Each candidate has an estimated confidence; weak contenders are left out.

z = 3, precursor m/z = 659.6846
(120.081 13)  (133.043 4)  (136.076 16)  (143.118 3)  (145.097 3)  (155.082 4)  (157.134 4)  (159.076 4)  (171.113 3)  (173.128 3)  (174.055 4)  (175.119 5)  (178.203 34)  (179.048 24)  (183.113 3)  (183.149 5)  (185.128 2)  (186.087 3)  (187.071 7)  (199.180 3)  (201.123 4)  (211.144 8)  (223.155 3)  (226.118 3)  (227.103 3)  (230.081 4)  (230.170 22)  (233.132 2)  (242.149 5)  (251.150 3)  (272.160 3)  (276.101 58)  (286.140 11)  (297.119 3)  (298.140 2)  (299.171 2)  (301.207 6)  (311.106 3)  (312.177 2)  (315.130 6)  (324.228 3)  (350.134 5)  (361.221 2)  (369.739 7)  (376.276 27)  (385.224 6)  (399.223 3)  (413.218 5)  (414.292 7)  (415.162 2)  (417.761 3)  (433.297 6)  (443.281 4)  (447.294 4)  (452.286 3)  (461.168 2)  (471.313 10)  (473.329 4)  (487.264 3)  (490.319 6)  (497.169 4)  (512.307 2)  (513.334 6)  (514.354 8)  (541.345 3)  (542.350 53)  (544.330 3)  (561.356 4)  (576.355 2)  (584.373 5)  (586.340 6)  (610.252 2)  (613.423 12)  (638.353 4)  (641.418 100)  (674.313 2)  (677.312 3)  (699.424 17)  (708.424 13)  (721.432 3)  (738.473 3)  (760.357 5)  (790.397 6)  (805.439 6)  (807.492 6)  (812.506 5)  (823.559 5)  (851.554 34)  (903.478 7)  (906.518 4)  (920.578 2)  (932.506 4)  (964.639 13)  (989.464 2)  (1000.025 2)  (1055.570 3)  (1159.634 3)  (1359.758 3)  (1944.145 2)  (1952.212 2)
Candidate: [+229.1629]-AIGAVPLIQGEYM[+15.9949]IPC[+57.0215] - 99%
PTMs: a TMT 6/10/11-plex tag on the N-terminus, oxidation on M13 and carbamidomethylation on C16
Theoretical neutral mass: 1976.0314 Da
Error: +0.3 ppm
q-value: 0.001
Neutral mass: 1976.032 Da
Peak assignments: 179.048 = y1, 276.101 = y2, 301.207 = b1, 414.292 = b2, 471.313 = b3, 542.350 = b4, 641.418 = b5, 738.473 = b6, 851.554 = b7, 964.639 = b8, 514.354 = a4, 613.423 = a5, 823.559 = a7, 638.353 = precursor-CH4SO^3, 143.118 = internal IG-CO, 159.076 = internal GE-CO, 171.113 = internal IG, 183.149 = internal PL-CO, 186.087 = internal QG, 187.071 = internal GE, 211.144 = internal PL, 242.149 = internal IQ, 297.119 = internal QGE-H2O, 299.171 = internal IQG, 311.106 = internal YM[+15.9949], 315.130 = internal QGE, 324.228 = internal PLI, 350.134 = internal GEY, 452.286 = internal PLIQ, 497.169 = internal GEYM[+15.9949], 133.043 = imm C(cam), 136.076 = imm Y, 230.170 = whole tag

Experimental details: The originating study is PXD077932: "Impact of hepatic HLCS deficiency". Source organism: Mus musculus. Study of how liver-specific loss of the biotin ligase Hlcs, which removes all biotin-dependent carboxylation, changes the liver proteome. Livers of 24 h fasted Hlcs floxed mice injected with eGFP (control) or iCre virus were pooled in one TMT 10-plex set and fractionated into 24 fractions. The sample: run type: fraction series; material: liver; genotype: Hlcs floxed; time: 24 h fasted; tmt mix: eGFP-injected control and iCre-injected Hlcs liver knockout; fraction: 7. Cleaved with trypsin. The peptide ions were fragmented by HCD; the mass spectrometer was Orbitrap Fusion Lumos.